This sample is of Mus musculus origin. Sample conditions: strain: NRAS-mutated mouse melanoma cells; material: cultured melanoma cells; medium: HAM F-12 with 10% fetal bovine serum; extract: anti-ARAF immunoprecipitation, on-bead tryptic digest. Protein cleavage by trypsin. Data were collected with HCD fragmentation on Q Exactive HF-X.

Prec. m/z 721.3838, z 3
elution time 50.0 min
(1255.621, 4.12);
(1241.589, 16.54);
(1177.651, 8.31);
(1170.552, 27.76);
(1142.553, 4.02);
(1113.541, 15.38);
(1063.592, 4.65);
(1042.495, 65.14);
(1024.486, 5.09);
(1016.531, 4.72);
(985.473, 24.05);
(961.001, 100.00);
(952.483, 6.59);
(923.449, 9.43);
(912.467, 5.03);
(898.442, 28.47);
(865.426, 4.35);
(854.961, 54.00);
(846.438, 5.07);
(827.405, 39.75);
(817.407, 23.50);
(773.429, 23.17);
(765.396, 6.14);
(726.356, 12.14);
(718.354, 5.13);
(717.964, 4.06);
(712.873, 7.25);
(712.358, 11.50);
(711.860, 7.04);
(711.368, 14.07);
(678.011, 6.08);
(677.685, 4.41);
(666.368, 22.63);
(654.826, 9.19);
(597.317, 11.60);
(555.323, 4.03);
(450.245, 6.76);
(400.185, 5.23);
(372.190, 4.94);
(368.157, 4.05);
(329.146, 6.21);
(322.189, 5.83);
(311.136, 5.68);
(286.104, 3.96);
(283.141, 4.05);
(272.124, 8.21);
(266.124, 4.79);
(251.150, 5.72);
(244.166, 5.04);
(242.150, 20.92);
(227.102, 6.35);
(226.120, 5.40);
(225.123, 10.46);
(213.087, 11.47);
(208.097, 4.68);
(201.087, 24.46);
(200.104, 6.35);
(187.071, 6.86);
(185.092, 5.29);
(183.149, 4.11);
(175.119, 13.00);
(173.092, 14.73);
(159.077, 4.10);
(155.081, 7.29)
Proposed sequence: IQPDYPPERSSLIPISGHR, fairly confident, 90%
Calculated mass: 2161.1280 Da; Precursor mass error: +0.7 ppm; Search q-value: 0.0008; Organism: Mus musculus
Peak identities:
y1: 175.119
y6: 666.368
y14++: 773.429
y15++: 854.961
y16++: 912.467
y17++: 961.001
b2: 242.150
y17-NH3++: 952.483
b2-NH3: 225.123